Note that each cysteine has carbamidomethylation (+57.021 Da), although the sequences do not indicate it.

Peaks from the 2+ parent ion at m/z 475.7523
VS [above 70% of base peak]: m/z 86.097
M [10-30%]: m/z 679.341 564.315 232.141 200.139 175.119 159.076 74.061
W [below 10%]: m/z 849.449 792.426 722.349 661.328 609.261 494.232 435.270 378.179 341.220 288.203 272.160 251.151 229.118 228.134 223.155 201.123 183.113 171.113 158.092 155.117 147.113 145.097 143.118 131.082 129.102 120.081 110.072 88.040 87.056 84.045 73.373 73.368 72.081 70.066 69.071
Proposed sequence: TGIDEFLR
Probability: 99%
Could also be: nothing close
Modifications: none; Formula: C42H67N11O14; Error: +3.3 ppm; Share of listed intensity explained: 68%; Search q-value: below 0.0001; Protein match: protein disulfide-isomerase (NEMVEDRAFT_v1g117546, A7SGL1); Order not fixed by the main ion series: none
Peak labels:
a1: 74.061
E-H2O immonium: 84.045
L/I immonium: 86.097
D immonium: 88.040
F immonium: 120.081
a2: 131.082
internal GI-CO: 143.118
y1-NH3: 158.092
b2: 159.076
internal GI: 171.113
y1: 175.119
internal ID-CO: 201.123
internal ID: 229.118
b3: 272.160
y2: 288.203
y3: 435.270
y4: 564.315
y5-H2O: 661.328
y5: 679.341
y6: 792.426
y7: 849.449

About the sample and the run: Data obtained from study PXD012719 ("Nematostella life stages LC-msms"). Organism: Nematostella vectensis. Enzymatic digestion was performed using trypsin. Spectra from Q Exactive, fragmentation method HCD.